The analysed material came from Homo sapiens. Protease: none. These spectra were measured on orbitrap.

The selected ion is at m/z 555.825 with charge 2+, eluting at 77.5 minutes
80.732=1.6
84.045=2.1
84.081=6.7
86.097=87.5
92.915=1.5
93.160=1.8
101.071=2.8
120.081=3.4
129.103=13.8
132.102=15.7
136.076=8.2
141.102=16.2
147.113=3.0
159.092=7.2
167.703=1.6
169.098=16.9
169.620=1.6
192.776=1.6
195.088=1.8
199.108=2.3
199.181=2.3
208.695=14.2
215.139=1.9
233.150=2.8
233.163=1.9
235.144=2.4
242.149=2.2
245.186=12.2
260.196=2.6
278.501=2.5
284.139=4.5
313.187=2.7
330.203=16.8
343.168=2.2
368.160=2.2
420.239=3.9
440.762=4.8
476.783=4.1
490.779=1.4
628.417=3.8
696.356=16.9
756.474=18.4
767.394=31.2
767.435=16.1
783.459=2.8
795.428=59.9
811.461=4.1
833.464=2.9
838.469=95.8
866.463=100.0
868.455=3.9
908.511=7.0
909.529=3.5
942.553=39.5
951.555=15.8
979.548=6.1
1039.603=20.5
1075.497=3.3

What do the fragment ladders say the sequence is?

Precursor neutral mass is 1109.635 Da (m/z 555.825, charge state 2+).

y ions read from the C-terminal end; the starting point is water plus a proton (19.018):
y1 132.102: +113.084 = L/I
y2 245.186: +113.084 = L/I
y? 628.417: +383.231 = a gap (residues unknown)
y? 756.474: +128.057 = Q
y? 942.553: +186.079 = W
y? 1039.603: +97.050 = P
Subtract the last y ion from the whole peptide (MH+): 71.04 = A

With a proton (1.007) as the starting point, the b ladder from the N-terminus reads:
b2 169.098: +168.091 = a gap that may be A + P (this step gives no order)
b? 767.394: +598.296 = a gap (residues unknown)
b? 866.463: +99.069 = V
b? 979.548: +113.085 = L/I
Last b -> MH+ - H2O (whole peptide): 113.08 = L/I

The complement of y 628.417 lies 284.16 from b 767.394: a gap that may be Q + R (this step gives no order)

Together the steps give APWQ{284.16}VLL, with each open stretch written as its mass. L = Leu or Ile.

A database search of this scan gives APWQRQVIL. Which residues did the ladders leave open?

284.16 Da is RQ, whose residues add up to 284.160.
The peptide's calculated mass is 1109.635 Da.

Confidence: almost certain
Marked peaks: imm. Q-NH3 (84.045), imm. L/I (86.097), imm. Q (101.071), y1+ (132.102), a2+ (141.102), imm. W (159.092), b2+ (169.098), y2+ (245.186), int. PW (284.139), y5+ (628.417), int. PWQRQ (696.356), y6+ (756.474), b6+ (767.394), int. PWQRQV (795.428), a7+ (838.469), b7+ (866.463), y7+ (942.553), a8+ (951.555), b8+ (979.548), y8+ (1039.603)